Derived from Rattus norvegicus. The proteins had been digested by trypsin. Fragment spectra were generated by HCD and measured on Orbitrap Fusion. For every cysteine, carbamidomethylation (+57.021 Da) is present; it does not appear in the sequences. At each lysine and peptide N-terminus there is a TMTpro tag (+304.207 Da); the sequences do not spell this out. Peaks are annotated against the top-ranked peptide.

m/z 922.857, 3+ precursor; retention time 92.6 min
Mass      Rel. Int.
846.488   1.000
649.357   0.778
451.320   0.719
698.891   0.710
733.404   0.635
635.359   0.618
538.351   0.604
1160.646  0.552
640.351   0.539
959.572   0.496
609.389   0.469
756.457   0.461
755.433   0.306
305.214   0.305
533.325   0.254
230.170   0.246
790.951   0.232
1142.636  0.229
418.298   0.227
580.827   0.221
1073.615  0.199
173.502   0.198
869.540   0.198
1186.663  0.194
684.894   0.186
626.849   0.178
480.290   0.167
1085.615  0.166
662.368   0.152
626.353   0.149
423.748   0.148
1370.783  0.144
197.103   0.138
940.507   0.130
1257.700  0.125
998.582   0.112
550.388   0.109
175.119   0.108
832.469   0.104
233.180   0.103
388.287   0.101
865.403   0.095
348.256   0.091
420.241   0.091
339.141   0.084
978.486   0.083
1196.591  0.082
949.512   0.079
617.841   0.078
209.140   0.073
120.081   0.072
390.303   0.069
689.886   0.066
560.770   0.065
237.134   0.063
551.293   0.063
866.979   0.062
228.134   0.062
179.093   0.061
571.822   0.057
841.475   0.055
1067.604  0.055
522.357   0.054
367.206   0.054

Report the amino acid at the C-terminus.
It is lysine (K).

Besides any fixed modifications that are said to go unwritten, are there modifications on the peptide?
No reportable modification.

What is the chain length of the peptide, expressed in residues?
Peptide length = 20 residues.

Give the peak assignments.
F immonium = 120.08, HV-CO internal = 209.14, IN internal = 228.13, HV internal = 237.13, intact tag = 305.21, NSH internal = 339.14, a_1 = 390.30, b_1 = 418.30, y_1 = 451.32, b_2 = 533.33, y_2 = 538.35, y_3 = 609.39, b_9-H2O++ = 640.35, b_9++ = 649.36, b_3 = 662.37, b_10-H2O++ = 689.89, b_10++ = 698.89, b_4 = 733.40, b_11++ = 755.43, y_4 = 756.46, b_12++ = 790.95, b_13-H2O++ = 832.47, b_13++ = 841.48, b_5 = 846.49, y_5 = 869.54, b_15-H2O++ = 940.51, b_15++ = 949.51, b_6 = 959.57, y_6 = 998.58, y_7-H2O = 1067.60, b_7 = 1073.62, y_7 = 1085.62, b_8-H2O = 1142.64, b_8 = 1160.65, y_8 = 1186.66, y_9 = 1257.70, y_10 = 1370.78

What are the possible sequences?
- IDEALINSHVLATSEIFASK, probability 99%

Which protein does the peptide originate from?
RCR-type E3 ubiquitin transferase (Mycbp2, A0A8I6A2N3), residues 1181 to 1200; number of other genes with the same peptide: 1.

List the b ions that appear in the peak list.
b1, b2, b3, b4, b5, b6, b7, b8, b9, b10, b11, b12, b13 and b15.